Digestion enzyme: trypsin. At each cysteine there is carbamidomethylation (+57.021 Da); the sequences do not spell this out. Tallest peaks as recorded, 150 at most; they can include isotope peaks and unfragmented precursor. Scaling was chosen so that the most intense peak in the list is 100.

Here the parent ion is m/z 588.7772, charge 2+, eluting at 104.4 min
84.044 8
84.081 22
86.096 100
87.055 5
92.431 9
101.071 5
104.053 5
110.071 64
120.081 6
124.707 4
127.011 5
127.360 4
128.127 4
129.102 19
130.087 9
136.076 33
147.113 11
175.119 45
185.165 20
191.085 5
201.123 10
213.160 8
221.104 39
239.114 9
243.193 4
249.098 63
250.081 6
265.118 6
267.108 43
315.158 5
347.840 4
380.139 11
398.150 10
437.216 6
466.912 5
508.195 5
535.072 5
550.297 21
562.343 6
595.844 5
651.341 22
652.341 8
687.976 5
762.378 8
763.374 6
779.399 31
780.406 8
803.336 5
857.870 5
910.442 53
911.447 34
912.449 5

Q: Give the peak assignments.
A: 175.119 -> y1, 437.216 -> y3, 550.297 -> y4, 651.341 -> y5, 779.399 -> y6, 910.442 -> y7, 267.108 -> b2, 398.150 -> b3, 762.378 -> y6-NH3, 249.098 -> b2-H2O, 380.139 -> b3-H2O, 508.195 -> b4-H2O, 239.114 -> a2, 84.044 -> Imm-E-H2O, 86.096 -> Imm-L/I, 101.071 -> Imm-Q, 104.053 -> Imm-M, 110.071 -> Imm-H, 120.081 -> Imm-F, 652.341 -> y5 13C, 780.406 -> y6 13C, 911.447 -> y7 13C, 912.449 -> y7 13C2

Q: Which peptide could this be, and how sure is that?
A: EHMQTLFDR (confidence 0.99)

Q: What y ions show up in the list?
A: y1, y3, y4, y5, y6 and y7.

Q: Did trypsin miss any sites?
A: Count: 0.

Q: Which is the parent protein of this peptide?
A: Oxygen-independent coproporphyrinogen III oxidase (hemN, O25376, Helicobacter pylori), residues 156 to 164.

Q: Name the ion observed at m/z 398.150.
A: m/z 398.150 = b3; the first 3 residues (EHM), charge 1+.